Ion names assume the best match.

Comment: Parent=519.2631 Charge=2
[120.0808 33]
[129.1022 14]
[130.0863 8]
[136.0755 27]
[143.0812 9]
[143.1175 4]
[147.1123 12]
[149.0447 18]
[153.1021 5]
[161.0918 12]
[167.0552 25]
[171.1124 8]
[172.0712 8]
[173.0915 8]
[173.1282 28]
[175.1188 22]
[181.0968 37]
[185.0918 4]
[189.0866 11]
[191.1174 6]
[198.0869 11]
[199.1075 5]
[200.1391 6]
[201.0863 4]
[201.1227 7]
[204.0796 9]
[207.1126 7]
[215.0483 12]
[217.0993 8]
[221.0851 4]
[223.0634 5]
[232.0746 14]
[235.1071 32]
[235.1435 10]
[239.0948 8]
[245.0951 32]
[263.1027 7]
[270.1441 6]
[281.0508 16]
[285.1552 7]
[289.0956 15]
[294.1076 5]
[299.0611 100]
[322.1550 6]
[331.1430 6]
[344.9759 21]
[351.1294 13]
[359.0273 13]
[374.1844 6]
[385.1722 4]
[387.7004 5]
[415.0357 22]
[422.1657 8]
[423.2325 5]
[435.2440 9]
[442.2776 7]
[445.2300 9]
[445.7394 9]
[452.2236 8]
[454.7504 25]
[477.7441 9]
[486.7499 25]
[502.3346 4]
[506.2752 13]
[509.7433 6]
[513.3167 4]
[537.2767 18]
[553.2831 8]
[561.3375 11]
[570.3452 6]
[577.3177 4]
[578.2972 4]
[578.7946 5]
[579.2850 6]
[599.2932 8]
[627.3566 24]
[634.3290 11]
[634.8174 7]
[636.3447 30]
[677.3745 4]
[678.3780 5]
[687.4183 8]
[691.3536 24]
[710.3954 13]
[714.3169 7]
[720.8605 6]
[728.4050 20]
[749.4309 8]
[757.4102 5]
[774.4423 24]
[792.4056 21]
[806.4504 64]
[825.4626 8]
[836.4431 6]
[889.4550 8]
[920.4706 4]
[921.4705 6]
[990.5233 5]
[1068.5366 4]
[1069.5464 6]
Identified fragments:
806.4504  y7
120.0808  immonium F
636.3447  y5
175.1188  y1
537.2767  y4
289.0956  b3
232.0746  b2
204.0796  a2
749.4309  y6
423.2325  y3
Peptide: AC(cam)GLVNFTR
Est. probability: 99%
Elemental formula: C44H72N14O13S
Calculated monoisotopic mass: 1036.5124 Da
Explained intensity: 17%
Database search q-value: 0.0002
Measured neutral mass: 1036.512 Da

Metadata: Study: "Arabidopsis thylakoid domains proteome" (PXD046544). The specimen is from Arabidopsis thaliana. Conditions of this sample: strain: Col-0; genotype: wild type; material: thylakoid stroma lamellae fraction. Digestion protease: trypsin. The measurements used Q Exactive as the mass spectrometer and HCD for fragmentation.